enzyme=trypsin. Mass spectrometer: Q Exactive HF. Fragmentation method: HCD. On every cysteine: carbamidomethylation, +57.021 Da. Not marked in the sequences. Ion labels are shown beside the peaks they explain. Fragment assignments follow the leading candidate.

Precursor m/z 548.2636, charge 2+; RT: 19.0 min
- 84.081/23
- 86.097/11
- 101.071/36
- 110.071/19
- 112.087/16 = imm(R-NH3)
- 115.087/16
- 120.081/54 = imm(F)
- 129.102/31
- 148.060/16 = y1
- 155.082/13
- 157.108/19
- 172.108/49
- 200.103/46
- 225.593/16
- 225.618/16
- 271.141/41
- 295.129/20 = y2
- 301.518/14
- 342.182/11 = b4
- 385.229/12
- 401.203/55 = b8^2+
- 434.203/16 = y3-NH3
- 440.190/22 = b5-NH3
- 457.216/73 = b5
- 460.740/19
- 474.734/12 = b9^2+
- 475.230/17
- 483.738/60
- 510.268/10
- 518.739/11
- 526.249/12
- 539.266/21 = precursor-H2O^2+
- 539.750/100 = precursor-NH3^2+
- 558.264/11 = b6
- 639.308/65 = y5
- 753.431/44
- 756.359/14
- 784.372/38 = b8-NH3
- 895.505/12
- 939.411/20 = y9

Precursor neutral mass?
Applying (m/z − 1.00728) × 2 yields 1094.513 Da.

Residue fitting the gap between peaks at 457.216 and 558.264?
A residue mass of 101.048, that of threonine (T), matches the observed gap of 101.048.

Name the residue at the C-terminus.
Glutamate, E.

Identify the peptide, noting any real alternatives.
RGAGDTSRFE 99%

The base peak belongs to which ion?
The annotation at m/z 539.750 is precursor-NH3^2+, which stands for the whole peptide after loss of ammonia.

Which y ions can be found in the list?
y1, y2, y5 and y9.